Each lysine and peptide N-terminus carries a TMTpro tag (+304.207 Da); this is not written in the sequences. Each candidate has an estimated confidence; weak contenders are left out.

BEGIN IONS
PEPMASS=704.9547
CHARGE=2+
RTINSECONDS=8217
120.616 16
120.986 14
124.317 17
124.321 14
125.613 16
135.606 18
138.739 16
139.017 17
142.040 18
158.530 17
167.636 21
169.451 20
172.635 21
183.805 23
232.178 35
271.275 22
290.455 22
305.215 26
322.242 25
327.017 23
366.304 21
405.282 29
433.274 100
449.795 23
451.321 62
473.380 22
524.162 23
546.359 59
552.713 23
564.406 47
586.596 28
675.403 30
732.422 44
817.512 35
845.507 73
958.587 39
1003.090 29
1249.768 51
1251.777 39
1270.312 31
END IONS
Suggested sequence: QLEGILK, 98%
Mods: only the fixed ones
Theoretical neutral mass: 1407.8946 Da
Error: +0.1 ppm
Share of listed intensity explained: 45%
Backbone bonds with an ion: 6 of 6
Residues whose order the peaks leave open: none
Ions assigned: y1 (451.321) | y2 (564.406) | b1 (433.274) | b2 (546.359) | b3 (675.403) | b4 (732.422) | b5 (845.507) | b6 (958.587) | a1 (405.282) | a5 (817.512) | cleaved tag (305.215)

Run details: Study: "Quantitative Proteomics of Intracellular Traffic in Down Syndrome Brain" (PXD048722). The sample material stems from Mus musculus. The peptides result from digestion with trypsin. Mass spectrometer used: Orbitrap Fusion.